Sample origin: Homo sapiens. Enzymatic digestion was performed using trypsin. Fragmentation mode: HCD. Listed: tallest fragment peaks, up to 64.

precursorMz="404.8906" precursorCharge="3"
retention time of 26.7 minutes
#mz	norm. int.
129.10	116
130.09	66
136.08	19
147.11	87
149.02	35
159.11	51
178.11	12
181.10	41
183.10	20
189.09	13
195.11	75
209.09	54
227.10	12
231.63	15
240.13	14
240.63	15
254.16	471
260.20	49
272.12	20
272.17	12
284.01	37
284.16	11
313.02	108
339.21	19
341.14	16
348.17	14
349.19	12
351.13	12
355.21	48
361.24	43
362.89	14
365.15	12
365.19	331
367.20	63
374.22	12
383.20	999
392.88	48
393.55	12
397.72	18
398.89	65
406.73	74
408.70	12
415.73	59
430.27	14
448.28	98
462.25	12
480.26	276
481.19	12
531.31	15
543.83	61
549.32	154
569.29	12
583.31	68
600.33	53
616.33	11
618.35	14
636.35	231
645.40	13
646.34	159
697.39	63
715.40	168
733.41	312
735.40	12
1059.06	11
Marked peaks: y1 +K (147.11); y2 +L (260.20); y3 +T (361.24); y4 +S (448.28); y5 +T (549.32); y6 +S (636.35); y7 +P (733.41); y7 2+ (367.20); y8 2+ +P (415.73); b2 +RP (254.16); b3 +E (383.20); b4 +P (480.26); b4 2+ (240.63); y1-H2O (129.10); y1-NH3 (130.09); y4-H2O (430.27); y5-H2O (531.31); y6-H2O (618.35); y7-H2O (715.40); y8-H2O 2+ (406.73); b3-H2O (365.19); b3-H2O 2+ (183.10); b4-H2O (462.25); b4-H2O 2+ (231.63); b6-H2O (646.34); a3 (355.21); parent-H2O 3+ (398.89); int(ST) (189.09); int(PP) (195.11); int(PE-H2O) (209.09); int(PE) (227.10)
Hits:
1. RPEPPSTSTLK (0.99)
PTMs: none
Elemental formula: C52H89N15O18
Calculated monoisotopic mass: 1211.6510 Da
Precursor error: -0.8 ppm
Bond coverage: 9 of 10
Species: Homo sapiens